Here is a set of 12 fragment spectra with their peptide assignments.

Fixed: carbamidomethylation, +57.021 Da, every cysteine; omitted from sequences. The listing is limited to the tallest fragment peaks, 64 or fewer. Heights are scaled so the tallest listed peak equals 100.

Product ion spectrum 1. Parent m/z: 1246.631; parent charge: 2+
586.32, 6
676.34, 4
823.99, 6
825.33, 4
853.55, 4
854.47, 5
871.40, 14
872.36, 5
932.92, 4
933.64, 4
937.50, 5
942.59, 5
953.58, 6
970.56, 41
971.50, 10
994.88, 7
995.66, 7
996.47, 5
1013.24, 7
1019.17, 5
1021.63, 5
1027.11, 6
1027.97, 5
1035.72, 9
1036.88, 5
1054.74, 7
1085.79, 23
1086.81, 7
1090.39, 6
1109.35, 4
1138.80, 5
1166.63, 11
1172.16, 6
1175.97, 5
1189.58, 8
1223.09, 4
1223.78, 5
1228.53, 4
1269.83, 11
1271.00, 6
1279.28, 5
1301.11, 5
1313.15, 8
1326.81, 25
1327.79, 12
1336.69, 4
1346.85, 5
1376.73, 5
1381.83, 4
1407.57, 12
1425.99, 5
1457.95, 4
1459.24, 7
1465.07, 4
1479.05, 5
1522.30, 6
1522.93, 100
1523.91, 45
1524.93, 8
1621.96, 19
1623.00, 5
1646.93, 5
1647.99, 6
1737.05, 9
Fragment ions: 1522.93 y18+, 1523.91 y18+ iso1, 970.56 b11+, 1326.81 y16+, 1085.79 y13+, 1621.96 y19+, 871.40 b10+, 1327.79 y16+ iso1, 1407.57 b16+, 1166.63 b13+, 1269.83 y15+, 971.50 b11+ iso1, 1737.05 y20+, 1189.58 y28++, 1086.81 y13+ iso1, 1054.74 y24++, 953.58 b11-NH3+, 1090.39 y25++, 1271.00 y15+ iso1, 1623.00 y19+ iso1, 1425.99 y17+, 942.59 a11+, 854.47 b10-NH3+, 1223.78 b14+, 1019.17 y23++, 872.36 b10+ iso1, 1646.93 b19+, 853.55 b10-H2O+
Candidate: NGAAAAGDKDVPVGPSPAAMAAAAAAAAK [0.99]
Modified residues: none
Matched intensity: 68%
From protein: Uncharacterized protein (CHLRE_17g712300v5, A0A2K3CPR2)
Organism: Chlamydomonas reinhardtii
Precursor neutral mass: 2491.247 Da
Order not shown by the fragments: G2-A4, G7-K9, P15-S16, P17-A19, M20-K29

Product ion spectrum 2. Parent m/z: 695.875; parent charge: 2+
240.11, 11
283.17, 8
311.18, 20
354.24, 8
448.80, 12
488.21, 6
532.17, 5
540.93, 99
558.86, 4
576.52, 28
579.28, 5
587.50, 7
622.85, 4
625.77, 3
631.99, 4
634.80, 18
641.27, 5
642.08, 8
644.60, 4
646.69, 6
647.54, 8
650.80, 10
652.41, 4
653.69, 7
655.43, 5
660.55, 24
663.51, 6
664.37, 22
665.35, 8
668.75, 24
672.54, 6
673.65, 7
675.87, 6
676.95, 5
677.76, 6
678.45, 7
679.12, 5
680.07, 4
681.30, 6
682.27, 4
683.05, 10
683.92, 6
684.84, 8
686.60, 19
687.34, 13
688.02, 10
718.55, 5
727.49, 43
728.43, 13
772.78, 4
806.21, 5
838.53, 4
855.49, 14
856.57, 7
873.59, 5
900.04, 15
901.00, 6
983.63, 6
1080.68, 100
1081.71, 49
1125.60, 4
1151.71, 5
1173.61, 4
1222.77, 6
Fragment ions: 1080.68 y12+, 540.93 y12++, 1081.71 y12+ iso1, 727.49 y9+, 576.52 y13++, 660.55 y15++, 664.37 b7+, 311.18 b4+, 855.49 y10+, 728.43 y9+ iso1, 240.11 b3+, 283.17 a4+, 665.35 b7+ iso1, 856.57 y10+ iso1, 488.21 y6+, 983.63 y11+, 1222.77 y14+, 1151.71 y13+, 838.53 y10-NH3+, 1173.61 b14+
Candidate: APAAPQQPAAAAAGAK [0.99]
Modified residues: none
Matched intensity: 59%
From protein: RING-type domain-containing protein (CHLRE_01g007774v5, A0A2K3E565)
Organism: Chlamydomonas reinhardtii
Precursor neutral mass: 1389.735 Da
Order not shown by the fragments: P8-A10, A11-G14, A15-K16

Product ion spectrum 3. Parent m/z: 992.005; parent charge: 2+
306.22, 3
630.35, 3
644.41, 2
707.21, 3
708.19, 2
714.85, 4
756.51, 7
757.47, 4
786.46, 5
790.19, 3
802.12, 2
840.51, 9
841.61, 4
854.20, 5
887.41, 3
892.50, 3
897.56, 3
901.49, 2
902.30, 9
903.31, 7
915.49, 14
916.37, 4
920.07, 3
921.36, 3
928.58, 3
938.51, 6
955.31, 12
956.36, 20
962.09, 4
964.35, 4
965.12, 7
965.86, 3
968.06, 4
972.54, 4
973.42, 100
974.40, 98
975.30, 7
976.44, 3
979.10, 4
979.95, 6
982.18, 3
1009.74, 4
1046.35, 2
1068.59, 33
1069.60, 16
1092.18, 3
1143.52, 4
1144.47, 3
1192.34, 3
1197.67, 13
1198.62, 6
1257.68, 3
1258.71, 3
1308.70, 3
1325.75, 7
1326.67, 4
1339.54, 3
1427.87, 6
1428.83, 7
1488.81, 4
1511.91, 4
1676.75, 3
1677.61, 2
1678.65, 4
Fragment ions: 1068.59 y9+, 1069.60 y9+ iso1, 915.49 b7+, 1197.67 y10+, 840.51 y7+, 1325.75 y11+, 1198.62 y10+ iso1, 786.46 b6+, 916.37 b7+ iso1, 841.61 y7+ iso1, 1488.81 y12+, 1143.52 b9+, 1326.67 y11+ iso1, 1144.47 b9+ iso1, 897.56 b7-H2O+, 1339.54 b11+, 887.41 a7+, 1308.70 y11-NH3+, 630.35 a5+, 644.41 y5+
Candidate: YLFAYQEPMPVEQLVR [0.90]
Modified residues: none
Matched intensity: 27%
From protein: Proteasome subunit alpha type (CHLRE_10g418100v5, A8ID63)
Organism: Chlamydomonas reinhardtii
Precursor neutral mass: 1981.995 Da
Order not shown by the fragments: Y1-A4, P8-M9, P10-V11, E12-R16

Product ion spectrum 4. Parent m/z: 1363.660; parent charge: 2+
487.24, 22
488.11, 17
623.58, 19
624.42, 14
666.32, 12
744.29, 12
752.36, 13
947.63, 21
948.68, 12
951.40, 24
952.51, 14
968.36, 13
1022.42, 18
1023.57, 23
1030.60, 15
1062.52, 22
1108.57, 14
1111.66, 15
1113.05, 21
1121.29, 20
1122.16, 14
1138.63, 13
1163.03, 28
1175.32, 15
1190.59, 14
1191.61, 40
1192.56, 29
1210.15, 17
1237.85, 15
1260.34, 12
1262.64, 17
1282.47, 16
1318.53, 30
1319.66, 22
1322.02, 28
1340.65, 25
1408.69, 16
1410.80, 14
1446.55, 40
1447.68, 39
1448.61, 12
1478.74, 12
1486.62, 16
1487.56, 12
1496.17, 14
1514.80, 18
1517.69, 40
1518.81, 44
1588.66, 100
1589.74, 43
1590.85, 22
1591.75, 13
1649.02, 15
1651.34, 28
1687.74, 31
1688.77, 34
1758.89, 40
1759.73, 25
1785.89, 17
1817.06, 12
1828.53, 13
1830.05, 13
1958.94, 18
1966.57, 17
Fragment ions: 1588.66 y20+, 1589.74 y20+ iso1, 1758.89 y22+, 1517.69 y19+, 1191.61 b11-H2O+, 1446.55 y18+, 1447.68 y18+ iso1, 1688.77 y21+ iso1, 1687.74 y21+, 1318.53 y16+, 1759.73 y22+ iso1, 951.40 b8-NH3+, 1062.52 y12+, 487.24 y5+, 1022.42 b9-NH3+, 1262.64 b12-H2O+, 1408.69 b14+, 952.51 b8-NH3+ iso1, 1190.59 y14+, 752.36 b6-NH3+, 1138.63 b10+, 968.36 b8+, 744.29 y8+
Candidate: QQQQQQQAAVAAGAGAGAGSSSAADAAAVR [0.90]
Modified residues: none
Matched intensity: 47%
From protein: Uncharacterized protein (CHLRE_14g615450v5, A0A2K3CXJ4)
Organism: Chlamydomonas reinhardtii
Precursor neutral mass: 2725.305 Da
Order not shown by the fragments: Q1-A8, G13-A14, G15-A16, G17-A18, G19-S22, A23-D25, A26-R30

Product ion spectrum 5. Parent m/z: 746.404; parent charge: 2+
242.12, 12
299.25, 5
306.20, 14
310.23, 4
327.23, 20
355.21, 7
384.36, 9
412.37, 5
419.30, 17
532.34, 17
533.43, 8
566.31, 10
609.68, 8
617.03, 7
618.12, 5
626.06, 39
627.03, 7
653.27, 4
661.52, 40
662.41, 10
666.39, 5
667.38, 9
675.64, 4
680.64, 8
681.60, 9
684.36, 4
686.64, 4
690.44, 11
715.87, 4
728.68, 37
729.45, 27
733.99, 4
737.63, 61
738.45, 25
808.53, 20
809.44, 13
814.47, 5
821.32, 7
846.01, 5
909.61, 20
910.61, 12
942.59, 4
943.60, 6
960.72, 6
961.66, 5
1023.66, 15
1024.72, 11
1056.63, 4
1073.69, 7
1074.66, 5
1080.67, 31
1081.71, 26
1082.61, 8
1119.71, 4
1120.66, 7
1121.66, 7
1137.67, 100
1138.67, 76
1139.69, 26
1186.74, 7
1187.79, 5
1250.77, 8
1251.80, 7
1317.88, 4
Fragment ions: 1137.67 y10+, 1138.67 y10+ iso1, 737.63 precursor-H2O++, 661.52 y5+, 626.06 y11++, 1080.67 y9+, 1081.71 y9+ iso1, 327.23 a4+, 909.61 y7+, 808.53 y6+, 532.34 y4+, 419.30 y3+, 1023.66 y8+, 306.20 y2+, 809.44 y6+ iso1, 910.61 y7+ iso1, 242.12 b3+, 1024.72 y8+ iso1, 662.41 y5+ iso1, 566.31 b7-NH3+, 384.36 a5+, 667.38 b8-NH3+, 1250.77 y11+, 533.43 y4+ iso1, 1073.69 b11+, 1120.66 y10-NH3+, 1251.80 y11+ iso1, 355.21 b4+, 1186.74 b12+, 943.60 b10-NH3+, 814.47 b9-NH3+, 412.37 b5+, 1074.66 b11+ iso1, 1187.79 b12+ iso1, 666.39 b8-H2O+, 684.36 b8+, 1317.88 b13+, 1119.71 y10-H2O+, 942.59 b10-H2O+, 1056.63 b11-NH3+
Candidate: LGALGGNTFELLMR [0.99]
Modified residues: none
Matched intensity: 74%
From protein: TRUD domain-containing protein (CHLRE_01g007651v5, A0A2K3E560)
Organism: Chlamydomonas reinhardtii
Precursor neutral mass: 1490.793 Da
Order not shown by the fragments: L1-A3

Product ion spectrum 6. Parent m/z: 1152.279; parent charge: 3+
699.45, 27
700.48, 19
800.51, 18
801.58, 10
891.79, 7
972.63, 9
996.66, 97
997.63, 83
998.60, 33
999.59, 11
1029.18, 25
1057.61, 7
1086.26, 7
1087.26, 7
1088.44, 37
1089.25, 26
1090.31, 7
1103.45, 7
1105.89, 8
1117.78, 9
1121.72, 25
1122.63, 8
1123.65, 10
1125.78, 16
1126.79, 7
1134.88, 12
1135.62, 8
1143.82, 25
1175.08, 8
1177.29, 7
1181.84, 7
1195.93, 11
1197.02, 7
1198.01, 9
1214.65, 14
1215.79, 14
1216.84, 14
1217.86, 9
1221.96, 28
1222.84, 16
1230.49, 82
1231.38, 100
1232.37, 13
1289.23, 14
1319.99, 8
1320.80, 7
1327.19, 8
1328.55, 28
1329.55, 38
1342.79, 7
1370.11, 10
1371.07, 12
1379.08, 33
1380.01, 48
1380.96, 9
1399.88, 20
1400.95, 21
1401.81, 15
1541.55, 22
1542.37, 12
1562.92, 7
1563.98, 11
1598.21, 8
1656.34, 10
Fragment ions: 996.66 y9+, 1230.49 b22++, 1379.08 b25++, 1328.55 b24++, 699.45 y6+, 1143.82 y10+, 1400.95 y13+ iso1, 1399.88 y13+, 800.51 y7+, 1125.78 y10-H2O+, 1214.65 y11+, 801.58 y7+ iso1, 1126.79 y10-H2O+ iso1, 1181.84 b11+, 1562.92 y14+, 1342.79 y12+
Candidate: AAIRDPDPVVFLENEILYGQAFPVTPQVLDK [0.90]
Modified residues: none
Matched intensity: 33%
From protein: Pyruvate dehydrogenase E1 component subunit beta (CHLRE_16g677026v5, A8JBC6)
Organism: Chlamydomonas reinhardtii
Precursor neutral mass: 3453.815 Da
Order not shown by the fragments: A1-F11, L12-L17, P23-V24, P26-K31

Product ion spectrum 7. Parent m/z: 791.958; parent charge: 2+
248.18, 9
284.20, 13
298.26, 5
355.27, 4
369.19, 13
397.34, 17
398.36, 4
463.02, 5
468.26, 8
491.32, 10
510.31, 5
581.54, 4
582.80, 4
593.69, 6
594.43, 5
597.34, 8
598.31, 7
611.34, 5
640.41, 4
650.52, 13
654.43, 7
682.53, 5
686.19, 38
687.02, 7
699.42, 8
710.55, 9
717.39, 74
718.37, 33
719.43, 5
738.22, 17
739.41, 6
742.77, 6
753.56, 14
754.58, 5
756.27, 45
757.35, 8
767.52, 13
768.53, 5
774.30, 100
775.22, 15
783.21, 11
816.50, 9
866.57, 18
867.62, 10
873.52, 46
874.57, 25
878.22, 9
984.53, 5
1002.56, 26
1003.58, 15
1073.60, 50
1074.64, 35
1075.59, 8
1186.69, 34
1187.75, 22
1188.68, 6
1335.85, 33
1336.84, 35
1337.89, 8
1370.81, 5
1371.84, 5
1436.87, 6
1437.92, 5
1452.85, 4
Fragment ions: 717.39 y6+, 1073.60 y10+, 873.52 y8+, 686.19 y13++, 1074.64 y10+ iso1, 1186.69 y11+, 718.37 y6+ iso1, 1335.85 b13+, 1002.56 y9+, 874.57 y8+ iso1, 1187.75 y11+ iso1, 866.57 b9+, 397.34 b4+, 1003.58 y9+ iso1, 284.20 b3+, 650.52 y12++, 767.52 b8+, 783.21 precursor-H2O++, 491.32 y4+, 867.62 b9+ iso1, 710.55 b7+, 816.50 y7+, 248.18 y2+, 699.42 y6-H2O+, 1436.87 b14+, 984.53 y9-H2O+, 510.31 b5+, 1370.81 y13+, 768.53 b8+ iso1, 682.53 a7+, 1437.92 b14+ iso1, 398.36 b4+ iso1, 581.54 b6+
Candidate: VIAIIAEGVPEKDTK [0.99]
Modified residues: none
Matched intensity: 62%
From protein: ATP citrate synthase (CHLRE_02g088600v5, A0A2K3E135)
Organism: Chlamydomonas reinhardtii
Precursor neutral mass: 1581.901 Da
Order not shown by the fragments: V1-I2, P10-E11, K12-D13

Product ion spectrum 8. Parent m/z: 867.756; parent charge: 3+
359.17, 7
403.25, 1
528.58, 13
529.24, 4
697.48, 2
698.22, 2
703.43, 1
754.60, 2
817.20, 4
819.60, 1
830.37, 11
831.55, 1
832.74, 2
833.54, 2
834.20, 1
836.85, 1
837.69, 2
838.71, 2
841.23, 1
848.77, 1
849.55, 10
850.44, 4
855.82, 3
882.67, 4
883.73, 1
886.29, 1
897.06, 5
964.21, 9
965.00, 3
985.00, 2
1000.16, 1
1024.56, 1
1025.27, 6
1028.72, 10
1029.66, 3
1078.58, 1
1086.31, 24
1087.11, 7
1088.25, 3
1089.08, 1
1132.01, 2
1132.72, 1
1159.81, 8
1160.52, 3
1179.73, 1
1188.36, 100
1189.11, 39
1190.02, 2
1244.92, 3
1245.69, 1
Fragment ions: 1188.36 y20++, 1086.31 y18++, 830.37 y21+++, 1028.72 y17++, 964.21 y16++, 1159.81 y19++, 817.20 y14++, 882.67 y15++, 1244.92 y21++
Candidate: IIGFDEYMNLVLDEAEEVSMKR [0.90]
Modified residues: none
Matched intensity: 54%
From protein: Small nuclear ribonucleoprotein E (CHLRE_08g385200v5, A8IYZ2)
Organism: Chlamydomonas reinhardtii
Precursor neutral mass: 2600.246 Da
Order not shown by the fragments: N9-R22

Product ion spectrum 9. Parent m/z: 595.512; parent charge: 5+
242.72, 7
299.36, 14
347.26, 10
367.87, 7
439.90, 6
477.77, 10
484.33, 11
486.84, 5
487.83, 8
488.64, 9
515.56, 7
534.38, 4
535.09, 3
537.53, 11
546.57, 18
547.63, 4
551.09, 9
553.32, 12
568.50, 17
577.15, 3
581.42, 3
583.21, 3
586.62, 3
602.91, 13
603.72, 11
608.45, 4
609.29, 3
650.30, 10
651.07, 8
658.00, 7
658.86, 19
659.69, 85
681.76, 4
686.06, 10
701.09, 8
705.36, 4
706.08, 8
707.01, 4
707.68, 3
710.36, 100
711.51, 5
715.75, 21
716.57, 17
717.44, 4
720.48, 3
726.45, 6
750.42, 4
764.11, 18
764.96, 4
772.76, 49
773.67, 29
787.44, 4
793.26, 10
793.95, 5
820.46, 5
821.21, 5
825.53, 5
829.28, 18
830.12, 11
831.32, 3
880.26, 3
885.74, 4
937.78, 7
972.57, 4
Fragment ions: 659.69 b11++, 772.76 y13++ or b13++, 715.75 y12++ or b12++, 658.86 y11++, 764.11 b13-H2O++ or y13-NH3++, 829.28 y14++ or b14++, 546.57 b9++, 299.36 y5++, 602.91 b10++, 553.32 y14+++ or b14+++, 484.33 y4+, 347.26 y3+, 793.26 b20+++, 488.64 b8++, 551.09 y9++, 726.45 y6+, 825.53 y7+, 972.57 y8+
Candidate: HPNRPTCLDIILNITDKFVELHGDR [0.99]
Modified residues: only the fixed ones
Matched intensity: 45%
From protein: acetyl-CoA carboxytransferase (CHLRE_12g519100v5, A8J646)
Organism: Chlamydomonas reinhardtii
Precursor neutral mass: 2972.524 Da
Order not shown by the fragments: H1-L8, L12-I14, T15-D16, G23-R25

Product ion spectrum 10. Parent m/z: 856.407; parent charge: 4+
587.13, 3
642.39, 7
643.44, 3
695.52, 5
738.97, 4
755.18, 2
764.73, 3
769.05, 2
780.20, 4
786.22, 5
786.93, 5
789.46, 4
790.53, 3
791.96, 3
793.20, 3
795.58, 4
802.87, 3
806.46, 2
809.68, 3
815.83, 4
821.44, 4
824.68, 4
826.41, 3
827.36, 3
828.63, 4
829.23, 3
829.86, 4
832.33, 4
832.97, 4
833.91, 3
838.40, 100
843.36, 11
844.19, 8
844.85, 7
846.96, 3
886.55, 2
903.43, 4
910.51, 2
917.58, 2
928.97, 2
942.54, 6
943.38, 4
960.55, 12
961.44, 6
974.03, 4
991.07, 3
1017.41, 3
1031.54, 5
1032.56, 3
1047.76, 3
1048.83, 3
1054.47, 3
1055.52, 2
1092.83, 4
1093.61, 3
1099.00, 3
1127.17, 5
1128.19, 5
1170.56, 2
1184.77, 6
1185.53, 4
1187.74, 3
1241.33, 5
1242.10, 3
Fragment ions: 960.55 y9+, 843.36 b9+, 844.19 b9+ iso1, 642.39 y6+, 961.44 y9+ iso1, 1031.54 y10+, 789.46 y7+, 903.43 y8+, 1032.56 y10+ iso1, 643.44 y6+ iso1, 910.51 y18++, 1170.56 b12+
Candidate: AEATDVANAVLDGTDCVMLSGETAAGNFPVEAVK [0.90]
Modified residues: only the fixed ones
Matched intensity: 19%
From protein: Pyruvate kinase (CHLRE_12g533550v5, A8IVR6)
Organism: Chlamydomonas reinhardtii
Precursor neutral mass: 3421.599 Da
Order not shown by the fragments: A1-A9, V10-D12, G13-C16, V17-A24, P29-K34

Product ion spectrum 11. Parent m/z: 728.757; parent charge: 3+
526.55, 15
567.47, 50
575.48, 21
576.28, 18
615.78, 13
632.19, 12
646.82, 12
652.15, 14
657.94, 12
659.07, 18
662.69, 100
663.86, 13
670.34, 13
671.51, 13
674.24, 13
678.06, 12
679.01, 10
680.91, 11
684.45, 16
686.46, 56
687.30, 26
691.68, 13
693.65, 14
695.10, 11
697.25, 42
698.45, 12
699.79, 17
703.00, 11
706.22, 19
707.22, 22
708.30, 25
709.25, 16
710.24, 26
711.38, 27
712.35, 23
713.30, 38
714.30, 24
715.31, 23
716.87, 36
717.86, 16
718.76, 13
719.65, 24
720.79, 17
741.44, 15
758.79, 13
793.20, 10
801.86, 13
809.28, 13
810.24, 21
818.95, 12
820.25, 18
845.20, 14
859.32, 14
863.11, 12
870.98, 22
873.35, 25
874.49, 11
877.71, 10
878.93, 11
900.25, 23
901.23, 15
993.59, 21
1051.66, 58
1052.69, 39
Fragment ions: 662.69 y24+++, 1051.66 y13+, 686.46 y25+++, 567.47 b13++ or b6+, 1052.69 y13+ iso1, 900.25 b22++, 526.55 y13++, 741.44 y9+, 845.20 y21++, 670.34 y8+
Candidate: KAPAKAPAAAAGKPAAAAAAAAPAAK [0.90]
Modified residues: none
Matched intensity: 29%
From protein: C2H2-type domain-containing protein (CHLRE_17g701050v5, A0A2K3CNX7)
Organism: Chlamydomonas reinhardtii
Precursor neutral mass: 2183.249 Da
Order not shown by the fragments: P3-K5, A6-K13, P14-A17, P23-K26

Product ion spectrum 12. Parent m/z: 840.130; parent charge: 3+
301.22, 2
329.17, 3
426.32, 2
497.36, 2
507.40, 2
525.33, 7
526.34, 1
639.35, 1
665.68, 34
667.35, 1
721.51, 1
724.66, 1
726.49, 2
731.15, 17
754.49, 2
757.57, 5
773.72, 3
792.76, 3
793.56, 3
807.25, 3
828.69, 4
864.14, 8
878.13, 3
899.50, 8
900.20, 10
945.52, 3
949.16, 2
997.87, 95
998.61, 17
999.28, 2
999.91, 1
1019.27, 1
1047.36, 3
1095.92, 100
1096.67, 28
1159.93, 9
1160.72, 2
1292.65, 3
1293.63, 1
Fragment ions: 1095.92 y24++, 997.87 y22++, 665.68 y22+++, 731.15 y24+++ or y7+, 1159.93 y26++, 899.50 y20++, 864.14 y19++, 525.33 b6+, 757.57 y16++, 828.69 y18++, 1047.36 y23++, 329.17 b4+, 949.16 y21++, 754.49 y25+++, 507.40 b6-H2O+, 526.34 b6+ iso1
Candidate: VTGAPVPVAAAAPAAAAASSRPSTATVR [0.90]
Modified residues: none
Matched intensity: 76%
From protein: TOG domain-containing protein (CHLRE_03g149800v5, A0A2K3DVM6)
Organism: Chlamydomonas reinhardtii
Precursor neutral mass: 2517.368 Da
Order not shown by the fragments: V1-T2, P13-R28

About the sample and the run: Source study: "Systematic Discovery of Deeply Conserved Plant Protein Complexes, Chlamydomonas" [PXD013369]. Species of origin: Chlamydomonas reinhardtii. Co-fractionation mass spectrometry (CF-MS) of Chlamydomonas reinhardtii native protein extracts, used to find conserved plant protein complexes. Whole-organism extract of strain UTEX 90 was separated by size exclusion and by ion exchange chromatography. An attempted nuclear extract of the cell-wall-less strain UTEX 2337 was separated by size exclusion. Each fraction was analysed by LC-MS/MS. Digestion enzyme: trypsin. Expect fragment mass errors of up to 0.5 m/z.